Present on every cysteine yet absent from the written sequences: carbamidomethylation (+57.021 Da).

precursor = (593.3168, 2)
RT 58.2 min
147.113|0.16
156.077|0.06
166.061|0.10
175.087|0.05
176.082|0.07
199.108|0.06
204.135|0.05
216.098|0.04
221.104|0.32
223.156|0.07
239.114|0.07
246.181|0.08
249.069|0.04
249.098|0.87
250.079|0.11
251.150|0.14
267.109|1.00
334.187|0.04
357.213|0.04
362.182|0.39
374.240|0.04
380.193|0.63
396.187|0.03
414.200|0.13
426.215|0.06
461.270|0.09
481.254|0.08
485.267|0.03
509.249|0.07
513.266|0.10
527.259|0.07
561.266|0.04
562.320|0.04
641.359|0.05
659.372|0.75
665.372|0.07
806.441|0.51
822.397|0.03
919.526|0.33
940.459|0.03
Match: EHLFPTSQVK - 99%
Molecular formula: C54H84N14O16 | Matched intensity: 83% | Bond coverage: 8 of 9 | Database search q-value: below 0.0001 | Source protein: Short-chain specific acyl-CoA dehydrogenase, mitochondrial (Acads, P15651) | Organism: Rattus norvegicus | Observed mass: 1184.619 Da | Residues whose order the peaks leave open: E1-H2
Marked peaks:
* 147.113 = y1
* 199.108 = int. PT
* 216.098 = int. SQ
* 223.156 = int. HL-CO
* 239.114 = a2
* 246.181 = y2
* 249.098 = b2-H2O
* 251.150 = int. HL
* 267.109 = b2
* 357.213 = y3-NH3
* 362.182 = b3-H2O
* 374.240 = y3
* 380.193 = b3
* 414.200 = int. PTSQ
* 461.270 = y4
* 509.249 = b4-H2O
* 513.266 = int. PTSQV
* 527.259 = b4
* 562.320 = y5
* 641.359 = y6-H2O
* 659.372 = y6
* 806.441 = y7
* 919.526 = y8
* 940.459 = b8

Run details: Organism: Rattus norvegicus. Experimental condition: strain: Sprague-Dawley; material: liver; treatment: disulfiram; dose: 100 mg/kg body weight; medium: standard diet; time: 12 weeks. Proteolytic enzyme: trypsin. Precursors were fragmented using HCD; instrument: Q Exactive.